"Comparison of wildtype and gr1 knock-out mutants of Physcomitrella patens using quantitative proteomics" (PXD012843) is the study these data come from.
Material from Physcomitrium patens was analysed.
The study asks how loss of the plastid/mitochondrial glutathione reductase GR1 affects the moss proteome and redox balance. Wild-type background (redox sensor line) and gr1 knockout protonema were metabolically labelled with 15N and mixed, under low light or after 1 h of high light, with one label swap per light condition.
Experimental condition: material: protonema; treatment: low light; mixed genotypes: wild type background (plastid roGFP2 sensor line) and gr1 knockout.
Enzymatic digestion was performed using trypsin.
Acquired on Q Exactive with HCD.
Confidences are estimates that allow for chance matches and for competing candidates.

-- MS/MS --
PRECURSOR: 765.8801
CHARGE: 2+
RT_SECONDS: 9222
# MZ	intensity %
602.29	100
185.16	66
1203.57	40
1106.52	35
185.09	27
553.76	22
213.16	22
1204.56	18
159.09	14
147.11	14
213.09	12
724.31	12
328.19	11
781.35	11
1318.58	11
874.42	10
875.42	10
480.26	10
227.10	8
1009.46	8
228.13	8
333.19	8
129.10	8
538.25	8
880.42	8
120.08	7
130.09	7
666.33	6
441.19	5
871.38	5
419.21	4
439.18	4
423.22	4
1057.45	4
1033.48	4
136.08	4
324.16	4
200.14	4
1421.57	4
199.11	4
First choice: IVDPPEVDADFWK - 0.99
Elemental formula: C72H103N15O22; Monoisotopic mass: 1529.7402 Da; Matched intensity: 85%; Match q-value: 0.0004; From protein: Sugar phosphate transporter domain-containing protein (LOC112273592, A0A2K1IW69); Position in protein: 181-193; Taxon: Physcomitrium patens; Observed mass: 1529.746 Da; Order taken from the database: I1-V2, A9-D10
Assignments: 120.08 (immonium F), 129.10 (y1-18), 130.09 (y1-17), 147.11 (y1), 159.09 (immonium W), 185.09 (int(DP-28)), 185.16 (a2), 199.11 (int(PE-28)), 213.09 (int(DP)), 213.16 (b2), 227.10 (int(PE)), 324.16 (int(PPE)), 328.19 (b3), 333.19 (y2), 423.22 (int(PPEV)), 439.18 (int(DPPE)), 441.19 (int(PEVD)), 480.26 (y3), 538.25 (int(PPEVD)), 553.76 (y9^2), 602.29 (y10^2), 666.33 (y5), 781.35 (y6), 880.42 (y7), 1009.46 (y8), 1033.48 (b10-18), 1106.52 (y9), 1203.57 (y10), 1318.58 (y11)